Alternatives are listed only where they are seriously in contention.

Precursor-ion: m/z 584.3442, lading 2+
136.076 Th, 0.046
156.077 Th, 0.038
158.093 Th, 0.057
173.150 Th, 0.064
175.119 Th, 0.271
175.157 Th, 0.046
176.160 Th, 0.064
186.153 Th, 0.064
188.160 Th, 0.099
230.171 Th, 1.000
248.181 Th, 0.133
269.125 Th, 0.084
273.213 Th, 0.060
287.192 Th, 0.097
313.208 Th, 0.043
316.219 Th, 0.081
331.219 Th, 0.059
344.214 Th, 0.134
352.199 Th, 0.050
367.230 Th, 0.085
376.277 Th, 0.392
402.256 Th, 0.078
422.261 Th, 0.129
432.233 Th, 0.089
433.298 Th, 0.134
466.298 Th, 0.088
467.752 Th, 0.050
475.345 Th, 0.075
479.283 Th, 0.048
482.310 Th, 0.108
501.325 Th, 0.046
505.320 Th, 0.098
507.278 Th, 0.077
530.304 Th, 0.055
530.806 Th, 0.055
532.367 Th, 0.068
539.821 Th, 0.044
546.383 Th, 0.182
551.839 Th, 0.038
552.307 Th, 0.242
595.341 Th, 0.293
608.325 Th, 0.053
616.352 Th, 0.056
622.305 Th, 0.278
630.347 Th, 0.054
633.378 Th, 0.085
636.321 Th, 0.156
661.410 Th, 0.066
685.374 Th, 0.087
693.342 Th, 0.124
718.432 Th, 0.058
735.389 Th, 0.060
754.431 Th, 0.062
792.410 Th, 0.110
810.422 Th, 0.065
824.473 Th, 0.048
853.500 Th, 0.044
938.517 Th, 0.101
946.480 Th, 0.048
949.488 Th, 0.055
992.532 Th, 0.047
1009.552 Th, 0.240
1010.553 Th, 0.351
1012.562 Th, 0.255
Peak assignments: 376.277 is y1; 433.298 is y2; 532.367 is y3; 661.410 is y4; 718.432 is y5; 287.192 is b1; 507.278 is b3; 636.321 is b4; 735.389 is b5; 792.410 is b6; 422.261 is a2; 479.283 is a3; 608.325 is a4; 136.076 is Imm-Y; 230.171 is intact tag
Ranking:
1. (+229.16)-GYGEVGK(+229.16)	secure
Modified residues: a TMT 6/10/11-plex tag on the N-terminus and a TMT 6/10/11-plex tag on K7
Theoretical neutral mass: 1166.6701 Da
Precursor mass error: +3.2 ppm
Specificity: one end was not made by the enzyme
Residues the ladder does not order: none

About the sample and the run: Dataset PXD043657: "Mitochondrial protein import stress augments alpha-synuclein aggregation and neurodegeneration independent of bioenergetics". The sample is from Mus musculus. Mouse model of Parkinson disease expressing A53T alpha-synuclein was compared with the same model carrying a mild mitochondrial protein import clogger (Ant1 mutant). Detergent-insoluble fractions of spinal cord were analysed by TMT proteomics to find co-aggregating mitochondrial proteins. Experimental condition: material: spinal cord, Triton X-100 insoluble fraction; extract: 0.5% Triton X-100 insoluble fraction. Peptides were generated by digestion with trypsin. Instrument | Orbitrap Fusion Lumos.